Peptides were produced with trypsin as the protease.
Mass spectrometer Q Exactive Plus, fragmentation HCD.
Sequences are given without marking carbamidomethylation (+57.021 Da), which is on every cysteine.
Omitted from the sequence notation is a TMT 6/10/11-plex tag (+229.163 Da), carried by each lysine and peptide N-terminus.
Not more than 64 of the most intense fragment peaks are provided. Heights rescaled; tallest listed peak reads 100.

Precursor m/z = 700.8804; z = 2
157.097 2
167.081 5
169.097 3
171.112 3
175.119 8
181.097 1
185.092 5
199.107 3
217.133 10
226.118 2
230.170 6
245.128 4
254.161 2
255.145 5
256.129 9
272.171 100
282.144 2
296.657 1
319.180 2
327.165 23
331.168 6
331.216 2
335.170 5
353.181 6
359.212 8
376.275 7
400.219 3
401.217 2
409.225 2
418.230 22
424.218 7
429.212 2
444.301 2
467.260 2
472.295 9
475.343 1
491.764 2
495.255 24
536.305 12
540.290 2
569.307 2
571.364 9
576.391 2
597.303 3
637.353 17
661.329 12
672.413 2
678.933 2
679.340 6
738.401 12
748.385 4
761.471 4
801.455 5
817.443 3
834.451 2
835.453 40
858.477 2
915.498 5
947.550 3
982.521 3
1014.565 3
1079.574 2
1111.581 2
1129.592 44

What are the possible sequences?
EIVETGGVDPR (very high)

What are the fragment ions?
175.119,y1
230.170,intact tag
254.161,y2-H2O
255.145,y2-NH3
272.171,y2
331.216,a1
359.212,b1
444.301,a2
472.295,b2
571.364,b3
801.455,b5
858.477,b6
915.498,b7
1014.565,b8
1111.581,b9-H2O
1129.592,b9

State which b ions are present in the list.
b1, b2, b3, b5, b6, b7, b8 and b9.